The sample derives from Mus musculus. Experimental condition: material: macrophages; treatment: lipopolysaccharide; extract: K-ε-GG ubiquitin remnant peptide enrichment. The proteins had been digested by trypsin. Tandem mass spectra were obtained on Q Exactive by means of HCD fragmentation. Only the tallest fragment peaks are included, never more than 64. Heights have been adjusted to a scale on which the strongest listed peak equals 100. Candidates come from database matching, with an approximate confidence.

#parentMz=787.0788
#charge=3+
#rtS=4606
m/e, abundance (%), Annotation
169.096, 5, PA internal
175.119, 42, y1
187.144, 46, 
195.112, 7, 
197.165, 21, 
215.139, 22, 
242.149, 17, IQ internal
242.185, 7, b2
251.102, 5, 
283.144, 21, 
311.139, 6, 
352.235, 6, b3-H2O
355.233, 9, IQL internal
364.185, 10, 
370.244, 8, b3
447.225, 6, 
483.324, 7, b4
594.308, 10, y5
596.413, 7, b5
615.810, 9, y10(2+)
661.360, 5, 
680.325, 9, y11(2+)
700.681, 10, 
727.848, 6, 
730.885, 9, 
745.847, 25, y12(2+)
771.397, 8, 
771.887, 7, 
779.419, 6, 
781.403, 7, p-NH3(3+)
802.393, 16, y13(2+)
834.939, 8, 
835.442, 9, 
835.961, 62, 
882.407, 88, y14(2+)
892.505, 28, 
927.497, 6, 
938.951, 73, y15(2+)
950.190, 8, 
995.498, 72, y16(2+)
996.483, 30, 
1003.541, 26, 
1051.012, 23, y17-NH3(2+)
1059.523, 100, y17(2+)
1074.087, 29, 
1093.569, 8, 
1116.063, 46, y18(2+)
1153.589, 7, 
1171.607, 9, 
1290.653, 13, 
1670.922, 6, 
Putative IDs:
#1 KIQLLC(cam)LMEMTFTRPANHR (0.99)
Modifications: carbamidomethylation on C6
Formula: C102H171N31O27S3
Matched intensity: 57%
Cleavages seen: 11 of 18
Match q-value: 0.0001
Protein match: 26S proteasome non-ATPase regulatory subunit 13 (Psmd13, Q9WVJ2)
Residues: 271-289
Organism: Mus musculus
Neutral mass: 2358.215 Da
Order taken from the database: M10-R14, P15-H18